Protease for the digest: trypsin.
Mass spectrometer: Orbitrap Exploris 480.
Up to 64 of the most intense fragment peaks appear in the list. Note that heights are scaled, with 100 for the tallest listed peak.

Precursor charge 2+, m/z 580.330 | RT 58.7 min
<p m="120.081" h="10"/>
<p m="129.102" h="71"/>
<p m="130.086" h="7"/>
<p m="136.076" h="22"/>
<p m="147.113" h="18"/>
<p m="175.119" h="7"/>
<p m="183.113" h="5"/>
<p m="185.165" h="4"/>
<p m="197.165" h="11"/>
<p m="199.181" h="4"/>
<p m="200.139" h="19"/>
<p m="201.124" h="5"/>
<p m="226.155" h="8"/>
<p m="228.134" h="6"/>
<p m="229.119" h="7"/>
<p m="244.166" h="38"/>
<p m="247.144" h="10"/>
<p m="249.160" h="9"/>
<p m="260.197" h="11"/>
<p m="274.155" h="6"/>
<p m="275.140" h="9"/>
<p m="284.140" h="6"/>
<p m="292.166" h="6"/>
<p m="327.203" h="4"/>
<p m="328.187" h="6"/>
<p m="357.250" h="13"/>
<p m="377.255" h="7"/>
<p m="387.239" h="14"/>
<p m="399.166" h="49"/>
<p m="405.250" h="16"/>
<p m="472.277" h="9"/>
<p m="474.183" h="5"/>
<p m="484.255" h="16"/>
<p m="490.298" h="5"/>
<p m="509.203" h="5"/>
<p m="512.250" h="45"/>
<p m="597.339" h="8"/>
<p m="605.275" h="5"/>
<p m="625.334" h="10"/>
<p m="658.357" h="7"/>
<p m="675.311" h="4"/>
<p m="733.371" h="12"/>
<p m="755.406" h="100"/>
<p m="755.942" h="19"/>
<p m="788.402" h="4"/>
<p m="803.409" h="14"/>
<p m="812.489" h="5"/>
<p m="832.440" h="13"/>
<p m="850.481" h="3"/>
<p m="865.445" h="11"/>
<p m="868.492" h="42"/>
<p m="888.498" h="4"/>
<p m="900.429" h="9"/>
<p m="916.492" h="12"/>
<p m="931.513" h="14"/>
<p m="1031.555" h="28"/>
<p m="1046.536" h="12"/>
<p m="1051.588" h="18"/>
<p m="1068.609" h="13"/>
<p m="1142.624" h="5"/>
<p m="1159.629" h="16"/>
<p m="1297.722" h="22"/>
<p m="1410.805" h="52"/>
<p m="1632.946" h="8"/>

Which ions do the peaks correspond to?
m/z 147.113: y1
m/z 244.166: y2
m/z 357.250: y3
m/z 472.277: y4
m/z 658.357: y5
m/z 755.406: y6
m/z 868.492: y7
m/z 1031.555: y8
m/z 292.166: b2
m/z 405.250: b3
m/z 803.409: b6
m/z 916.492: b7
m/z 129.102: y1-H2O
m/z 130.086: y1-NH3
m/z 226.155: y2-H2O
m/z 850.481: y7-H2O
m/z 274.155: b2-H2O
m/z 275.140: b2-NH3
m/z 387.239: b3-H2O
m/z 377.255: a3
m/z 888.498: a7
m/z 399.166: int. PWD
m/z 512.250: int. LPWD
m/z 136.076: imm. Y

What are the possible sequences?
KYLPWDLPK
Probability: 99%